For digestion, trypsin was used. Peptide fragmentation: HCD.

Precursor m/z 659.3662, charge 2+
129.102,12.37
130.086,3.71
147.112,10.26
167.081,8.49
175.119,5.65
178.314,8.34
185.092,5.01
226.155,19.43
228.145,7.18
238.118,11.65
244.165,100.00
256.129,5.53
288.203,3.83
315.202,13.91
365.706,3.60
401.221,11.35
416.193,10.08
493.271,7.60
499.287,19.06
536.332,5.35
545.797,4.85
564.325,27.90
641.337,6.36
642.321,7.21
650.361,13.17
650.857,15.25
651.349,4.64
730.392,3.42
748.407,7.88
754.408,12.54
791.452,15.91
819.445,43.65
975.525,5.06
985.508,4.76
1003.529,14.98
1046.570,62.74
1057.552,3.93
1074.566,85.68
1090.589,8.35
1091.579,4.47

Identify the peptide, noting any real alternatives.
{"RAPPAAPSAPSAPK": "99%"}

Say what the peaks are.
147.112 is y(1) | 244.165 is y(2) | 315.202 is y(3) | 499.287 is y(5) | 754.408 is y(8) | 1090.589 is y(12) | 545.797 is y(12)²⁺ | 228.145 is b(2) | 564.325 is b(6) | 748.407 is b(8) | 819.445 is b(9) | 1003.529 is b(11) | 1074.566 is b(12) | 129.102 is y(1)-H2O | 130.086 is y(1)-NH3 | 226.155 is y(2)-H2O | 975.525 is y(11)-H2O | 730.392 is b(8)-H2O | 365.706 is b(8)-H2O²⁺ | 401.221 is b(9)-H2O²⁺ | 536.332 is a(6) | 791.452 is a(9) | 1046.570 is a(12) | 650.361 is precursor-H2O²⁺ | 650.857 is precursor-NH3²⁺ | 167.081 is int PS-H2O | 185.092 is int PS | 238.118 is int APS-H2O | 256.129 is int APS

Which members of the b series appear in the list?
b2, b6, b8, b9, b11 and b12.

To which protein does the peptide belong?
RHTO0S03e01640g1_1 (RHTO0S_03e01640g, A0A061AKA8, Rhodotorula toruloides), residues 1140 to 1153; number of other genes with the same peptide: 2.

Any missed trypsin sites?
The enzyme failed to cut after R1, giving a count of 1.

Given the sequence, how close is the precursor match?
The m/z calculates to 659.3673, so the error is -1.7 ppm.